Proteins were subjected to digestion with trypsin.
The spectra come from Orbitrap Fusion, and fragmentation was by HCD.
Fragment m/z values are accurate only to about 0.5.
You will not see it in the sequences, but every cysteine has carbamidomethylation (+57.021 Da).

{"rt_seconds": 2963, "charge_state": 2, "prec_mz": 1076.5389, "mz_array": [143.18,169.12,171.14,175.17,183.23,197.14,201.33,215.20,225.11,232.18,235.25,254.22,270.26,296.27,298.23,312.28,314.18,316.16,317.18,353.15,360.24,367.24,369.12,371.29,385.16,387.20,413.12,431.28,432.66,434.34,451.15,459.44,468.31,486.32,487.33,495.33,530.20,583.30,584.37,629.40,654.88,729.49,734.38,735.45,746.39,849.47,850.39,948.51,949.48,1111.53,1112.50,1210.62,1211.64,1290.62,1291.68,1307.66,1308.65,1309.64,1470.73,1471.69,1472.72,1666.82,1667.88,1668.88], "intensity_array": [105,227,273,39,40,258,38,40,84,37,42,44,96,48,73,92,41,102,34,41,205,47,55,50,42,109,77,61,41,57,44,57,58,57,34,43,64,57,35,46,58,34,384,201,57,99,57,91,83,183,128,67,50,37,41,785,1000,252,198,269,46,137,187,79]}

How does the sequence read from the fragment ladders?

Precursor at m/z 1076.5389 and 2+, hence neutral mass 2151.063 Da.

Here is the y series, read from the C-terminus and starting from water plus a proton (19.018):
y1 175.17: +156.15 = R
y2 232.18: +57.01 = G
y4 434.34: +202.16 = a gap that fits A + M, or D + S, or T + T (order open)
y 734.38: +300.04 = a gap that fits H + Y, or N + W (order open)
y 849.47: +115.09 = D
y 948.51: +99.04 = V
y 1111.53: +163.02 = Y
y 1210.62: +99.09 = V
y 1307.66: +97.04 = P
y 1470.73: +163.07 = Y
y 1666.82: +196.09 = a gap that fits P + V (order open)
Spacing between the final y ion and MH+: 485.25 = residues not identified by this step

Reading the b ions from the N-terminus, with a proton (1.007) as the start:
b2 171.14: +170.13 = a gap that fits A + V, or G + L/I (order open)
b3 270.26: +99.12 = V
b4 371.29: +101.03 = T
b5 486.32: +115.03 = D
b6 583.30: +96.98 = P

Across the two ladders, b 583.30 to the complement of y 1470.73: 99.05 = V

So far the sequence reads <gap 170.13>VTDPVYPVYVD<gap 300.04><gap 202.16>GR, with masses in place of the unread parts.

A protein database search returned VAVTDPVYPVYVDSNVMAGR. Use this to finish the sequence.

- VA: calculated 170.106, observed 170.13
- SNV: calculated 300.143, observed 300.04
- MA: calculated 202.078, observed 202.16
The peptide's calculated mass is 2151.067 Da.

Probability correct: 99%
Peak annotations:
| m/z | ion |
|---|---|
| 143.18 | a2 |
| 171.14 | b2 |
| 175.17 | y1 |
| 215.20 | y2-NH3 |
| 232.18 | y2 |
| 270.26 | b3 |
| 353.15 | b4-H2O |
| 371.29 | b4 |
| 434.34 | y4 |
| 468.31 | b5-H2O |
| 486.32 | b5 |
| 583.30 | b6 |
| 629.40 | y6-H2O |
| 734.38 | y7 |
| 735.45 | y7 M+1 |
| 849.47 | y8 |
| 850.39 | y8 M+1 |
| 948.51 | y9 |
| 1111.53 | y10 |
| 1112.50 | y10 M+1 |
| 1210.62 | y11 |
| 1211.64 | y11 M+1 |
| 1290.62 | y12-NH3 |
| 1307.66 | y12 |
| 1470.73 | y13 |
| 1666.82 | y15 |